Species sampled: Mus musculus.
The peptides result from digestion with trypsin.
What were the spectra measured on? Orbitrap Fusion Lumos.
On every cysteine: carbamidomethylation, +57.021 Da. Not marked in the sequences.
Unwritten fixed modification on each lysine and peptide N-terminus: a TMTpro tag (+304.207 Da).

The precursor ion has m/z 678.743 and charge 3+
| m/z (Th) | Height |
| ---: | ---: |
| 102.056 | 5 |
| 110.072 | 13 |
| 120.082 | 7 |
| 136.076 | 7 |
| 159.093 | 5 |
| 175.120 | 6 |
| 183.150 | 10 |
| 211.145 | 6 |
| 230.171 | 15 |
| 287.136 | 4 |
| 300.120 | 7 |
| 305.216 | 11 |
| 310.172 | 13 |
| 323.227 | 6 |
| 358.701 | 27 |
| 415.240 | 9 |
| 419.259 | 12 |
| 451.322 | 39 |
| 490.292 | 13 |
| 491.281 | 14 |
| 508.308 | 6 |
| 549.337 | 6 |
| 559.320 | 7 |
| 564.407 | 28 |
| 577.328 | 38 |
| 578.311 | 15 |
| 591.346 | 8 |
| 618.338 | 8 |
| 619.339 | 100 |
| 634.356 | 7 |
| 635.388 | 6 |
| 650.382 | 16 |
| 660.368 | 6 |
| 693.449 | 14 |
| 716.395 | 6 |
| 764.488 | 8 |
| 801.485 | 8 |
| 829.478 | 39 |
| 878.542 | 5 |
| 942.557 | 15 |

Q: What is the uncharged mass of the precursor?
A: 2033.207 Da = 3 × (m/z − 1.00728).

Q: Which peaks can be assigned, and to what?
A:
imm(E): 102.06
PL-CO internal: 183.15
PL internal: 211.15
TNA internal: 287.14
tag ion: 305.22
y1: 451.32
y6^2+: 490.29
b2: 491.28
y2: 564.41
a3: 591.35
b3: 619.34
y3: 693.45
b4: 716.40
y4: 764.49
a5: 801.49
b5: 829.48
b6: 942.56

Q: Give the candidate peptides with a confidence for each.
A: GEQPLLLTNAELK
Match confidence: confident
Close rivals: none close

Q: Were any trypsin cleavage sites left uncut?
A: No.